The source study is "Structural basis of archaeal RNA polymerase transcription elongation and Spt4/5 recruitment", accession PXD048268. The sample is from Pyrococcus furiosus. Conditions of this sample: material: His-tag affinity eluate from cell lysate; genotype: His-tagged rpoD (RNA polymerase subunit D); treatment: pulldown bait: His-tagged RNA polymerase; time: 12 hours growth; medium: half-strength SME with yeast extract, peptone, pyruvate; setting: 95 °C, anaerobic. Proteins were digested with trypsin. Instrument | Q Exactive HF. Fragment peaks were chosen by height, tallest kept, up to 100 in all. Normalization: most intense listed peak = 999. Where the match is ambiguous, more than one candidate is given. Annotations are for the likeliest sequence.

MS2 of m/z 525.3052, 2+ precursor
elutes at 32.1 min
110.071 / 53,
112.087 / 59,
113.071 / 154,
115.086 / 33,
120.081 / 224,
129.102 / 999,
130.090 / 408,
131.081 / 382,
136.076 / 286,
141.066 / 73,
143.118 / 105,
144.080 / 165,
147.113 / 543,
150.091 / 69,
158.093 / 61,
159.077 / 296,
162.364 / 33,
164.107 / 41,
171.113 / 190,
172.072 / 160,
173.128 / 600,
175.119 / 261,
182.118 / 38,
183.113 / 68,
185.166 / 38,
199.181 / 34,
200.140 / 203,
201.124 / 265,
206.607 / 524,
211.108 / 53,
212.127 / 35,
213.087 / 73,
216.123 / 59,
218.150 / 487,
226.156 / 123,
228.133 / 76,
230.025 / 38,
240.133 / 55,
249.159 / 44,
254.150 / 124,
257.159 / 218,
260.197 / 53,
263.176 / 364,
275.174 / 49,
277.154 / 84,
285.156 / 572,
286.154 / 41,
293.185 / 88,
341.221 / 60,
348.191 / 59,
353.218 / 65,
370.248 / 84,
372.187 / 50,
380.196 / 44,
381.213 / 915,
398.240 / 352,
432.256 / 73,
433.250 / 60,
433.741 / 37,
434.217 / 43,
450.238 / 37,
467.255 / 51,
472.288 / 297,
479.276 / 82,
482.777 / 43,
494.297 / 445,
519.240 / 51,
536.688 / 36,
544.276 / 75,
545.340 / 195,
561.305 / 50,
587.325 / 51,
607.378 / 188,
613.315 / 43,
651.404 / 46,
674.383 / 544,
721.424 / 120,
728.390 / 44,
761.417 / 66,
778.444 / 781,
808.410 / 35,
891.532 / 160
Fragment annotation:
147.113	y1
218.150	y2
381.213	y3
494.297	y4
607.378	y5
721.424	y6
778.444	y7
891.532	y8
159.077	b2
129.102	y1-H2O
200.140	y2-H2O
201.124	y2-NH3
761.417	y7-NH3
141.066	b2-H2O
254.150	b3-H2O
131.081	a2
285.156	LGN internal
348.191	IYA internal
372.187	SLGN internal
398.240	LGNI internal
136.076	immonium Y
Rank 1: ASLGNIIYAK (confidence 99%)
Molecular formula: C48H80N12O14
Bond coverage: 8 of 9
Protein: Proteasome subunit beta 2 (psmB2, Q8U125)
Protein's organism: Pyrococcus furiosus
Order taken from the database: A1-S2